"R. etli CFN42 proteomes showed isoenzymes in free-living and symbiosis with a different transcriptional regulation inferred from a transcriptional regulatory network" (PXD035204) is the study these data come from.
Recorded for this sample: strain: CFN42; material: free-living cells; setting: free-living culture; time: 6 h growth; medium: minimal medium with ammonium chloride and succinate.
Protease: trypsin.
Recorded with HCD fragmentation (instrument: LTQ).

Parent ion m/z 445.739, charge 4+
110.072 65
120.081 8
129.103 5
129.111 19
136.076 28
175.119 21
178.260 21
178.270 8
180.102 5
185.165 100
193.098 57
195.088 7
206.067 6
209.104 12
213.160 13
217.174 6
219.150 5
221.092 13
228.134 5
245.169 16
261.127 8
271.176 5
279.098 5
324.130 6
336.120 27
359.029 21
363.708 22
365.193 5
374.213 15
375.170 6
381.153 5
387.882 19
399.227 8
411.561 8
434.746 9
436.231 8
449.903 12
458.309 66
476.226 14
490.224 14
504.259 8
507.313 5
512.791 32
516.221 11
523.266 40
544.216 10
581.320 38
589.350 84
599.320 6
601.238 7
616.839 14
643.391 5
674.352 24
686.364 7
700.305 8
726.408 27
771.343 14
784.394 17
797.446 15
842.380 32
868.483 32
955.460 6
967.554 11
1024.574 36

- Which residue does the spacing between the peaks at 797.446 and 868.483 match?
  Gap: 71.037 | Match: alanine (A) | Residue mass: 71.037

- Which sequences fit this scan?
  1. VIGYDAHGVAAHMGLLR	99%

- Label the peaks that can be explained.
  175.119	y1
458.309	y4
589.350	y5
726.408	y6
363.708	y6^2
797.446	y7
399.227	y7^2
868.483	y8
434.746	y8^2
967.554	y9
1024.574	y10
512.791	y10^2
581.320	y11^2
387.882	y11^3
616.839	y12^2
411.561	y12^3
674.352	y13^2
449.903	y13^3
504.259	y14^3
784.394	y15^2
523.266	y15^3
213.160	b2
271.176	y2-17
185.165	a2
193.098	internal GY-28
195.088	internal HG
209.104	internal AH
221.092	internal GY
228.134	internal GVA
279.098	internal YD
324.130	internal DAH
336.120	internal GYD
365.193	internal AHGV
381.153	internal DAHG
110.072	immonium H
136.076	immonium Y

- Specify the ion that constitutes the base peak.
  Ion a2 is the peak at m/z 185.165: the first 2 residues (VI), charge 1+, minus CO.

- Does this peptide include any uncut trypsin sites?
  Count: 0.

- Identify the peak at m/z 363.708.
  m/z 363.708 = y6^2; the last 6 residues (HMGLLR), charge 2+.